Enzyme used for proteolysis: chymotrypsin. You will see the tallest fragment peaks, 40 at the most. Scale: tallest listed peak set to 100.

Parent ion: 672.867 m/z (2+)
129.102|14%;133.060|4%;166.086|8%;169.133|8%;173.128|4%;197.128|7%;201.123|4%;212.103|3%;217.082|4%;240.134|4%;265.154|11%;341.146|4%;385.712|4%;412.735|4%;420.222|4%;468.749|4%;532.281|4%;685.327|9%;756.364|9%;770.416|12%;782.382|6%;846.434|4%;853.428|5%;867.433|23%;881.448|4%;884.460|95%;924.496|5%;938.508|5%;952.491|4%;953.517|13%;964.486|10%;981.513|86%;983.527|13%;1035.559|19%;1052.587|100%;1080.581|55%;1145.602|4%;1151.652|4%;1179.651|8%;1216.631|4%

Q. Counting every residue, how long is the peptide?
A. It contains 12 residues.

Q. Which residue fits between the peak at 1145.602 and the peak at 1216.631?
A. Between the peaks lies a gap of 71.029, matching alanine (A), for which the residue mass is 71.037.

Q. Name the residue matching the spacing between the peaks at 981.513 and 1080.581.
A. It works out to 99.068, which fits valine (V) (residue mass 99.068).

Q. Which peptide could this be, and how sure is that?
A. KAAIRDDNPVVF [very high]

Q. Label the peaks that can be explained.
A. 166.086 y1+ | 169.133 int(PV-CO) | 197.128 int(PV) | 212.103 int(NP) | 265.154 y2+ | 385.712 b7++ | 532.281 b10-NH3++ | 770.416 b7+ | 867.433 b8-NH3+ | 884.460 b8+ | 953.517 a9+ | 964.486 b9-NH3+ | 981.513 b9+ | 1052.587 a10+ | 1080.581 b10+ | 1145.602 y10+ | 1151.652 a11+ | 1179.651 b11+ | 1216.631 y11+

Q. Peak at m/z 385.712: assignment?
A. The peak at m/z 385.712 belongs to b7++, i.e. the first 7 residues (KAAIRDD), charge 2+.

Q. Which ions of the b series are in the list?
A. b7, b8, b9, b10 and b11.

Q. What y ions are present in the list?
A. y1, y2, y10 and y11.